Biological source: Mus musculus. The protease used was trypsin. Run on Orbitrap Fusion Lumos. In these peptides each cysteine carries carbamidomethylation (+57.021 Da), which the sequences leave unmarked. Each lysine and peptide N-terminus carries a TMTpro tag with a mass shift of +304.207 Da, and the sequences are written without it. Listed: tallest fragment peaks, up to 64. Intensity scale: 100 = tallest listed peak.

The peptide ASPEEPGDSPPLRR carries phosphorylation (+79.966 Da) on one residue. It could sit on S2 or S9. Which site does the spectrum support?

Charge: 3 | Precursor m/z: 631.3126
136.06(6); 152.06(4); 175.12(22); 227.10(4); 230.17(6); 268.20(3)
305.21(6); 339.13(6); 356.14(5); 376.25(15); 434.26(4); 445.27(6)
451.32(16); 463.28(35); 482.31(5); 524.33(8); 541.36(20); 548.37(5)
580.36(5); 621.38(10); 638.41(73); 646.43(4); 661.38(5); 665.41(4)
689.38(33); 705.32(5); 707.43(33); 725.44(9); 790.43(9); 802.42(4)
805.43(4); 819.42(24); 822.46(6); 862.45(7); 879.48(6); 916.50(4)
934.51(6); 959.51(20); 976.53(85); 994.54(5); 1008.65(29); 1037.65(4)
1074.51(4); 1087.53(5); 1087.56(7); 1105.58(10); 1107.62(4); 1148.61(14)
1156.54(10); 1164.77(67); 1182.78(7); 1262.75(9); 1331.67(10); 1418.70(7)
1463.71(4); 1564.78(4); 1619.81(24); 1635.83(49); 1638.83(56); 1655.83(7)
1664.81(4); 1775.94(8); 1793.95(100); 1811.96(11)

S9 is the modified position, so the peptide reads ASPEEPGDS[Phospho]PPLRR. Compatible with b2 at 463.28, b4 at 689.38 and b8 at 1087.53: S9. Not compatible: S2.

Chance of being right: 0.99
Peak labels: [(175.12, "y1"), (541.36, "y4"), (638.41, "y5"), (1074.51, "y9"), (376.25, "b1"), (463.28, "b2"), (689.38, "b4"), (1087.53, "b8"), (524.33, "y4-NH3"), (621.38, "y5-NH3"), (707.43, "y6-H3PO4"), (822.46, "y7-H3PO4"), (879.48, "y8-H3PO4"), (976.53, "y9-H3PO4"), (1105.58, "y10-H3PO4"), (1331.67, "y12-H3PO4"), (1418.70, "y13-H3PO4"), (445.27, "b2-H2O"), (1156.54, "b9-H3PO4"), (661.38, "a4"), (227.10, "int(PE)"), (356.14, "int(PEE)"), (305.21, "intact tag")]